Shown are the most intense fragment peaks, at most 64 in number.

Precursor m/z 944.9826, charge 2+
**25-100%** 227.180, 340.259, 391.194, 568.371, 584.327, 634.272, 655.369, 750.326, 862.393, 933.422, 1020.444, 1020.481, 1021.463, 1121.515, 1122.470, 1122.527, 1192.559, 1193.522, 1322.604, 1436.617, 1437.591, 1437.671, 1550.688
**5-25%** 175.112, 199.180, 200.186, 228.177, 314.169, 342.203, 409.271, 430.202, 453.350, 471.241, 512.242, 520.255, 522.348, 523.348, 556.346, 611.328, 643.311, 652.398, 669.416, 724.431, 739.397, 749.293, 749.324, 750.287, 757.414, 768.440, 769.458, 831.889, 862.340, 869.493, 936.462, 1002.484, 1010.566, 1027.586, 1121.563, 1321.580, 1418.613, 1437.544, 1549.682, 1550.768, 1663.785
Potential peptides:
1) LLLLDEATSALDNESER 99%
PTMs: none
Chemical formula: C79H133N21O32
Calculated monoisotopic mass: 1887.9426 Da
Mass error: +4.3 ppm
Bonds covered: 12 of 16
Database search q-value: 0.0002
Order not shown by the fragments: N13-E14, S15-R17
Marked peaks: y3 (391.19) | y5 (634.27) | y6 (749.29) | y7 (862.39) | y8 (933.42) | y9 (1020.44) | y10 (1121.52) | y11 (1192.56) | y12 (1321.58) | y13 (1436.62) | y14 (1549.68) | y15++ (831.89) | b2 (227.18) | b3 (340.26) | b4 (453.35) | b5 (568.37) | b7 (768.44) | b8 (869.49) | b10 (1027.59) | y13-H2O (1418.61) | a2 (199.18) | precursor-NH3++ (936.46) | int LLD (342.20) | int LLDE (471.24)

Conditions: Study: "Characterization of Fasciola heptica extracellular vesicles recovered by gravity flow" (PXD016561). Sample from Fasciola hepatica. Sample details: material: extracellular vesicles from excretory-secretory products; time: adult stage, 5 h culture; extract: gravity flow dialysis isolation. Cleavage enzyme: trypsin.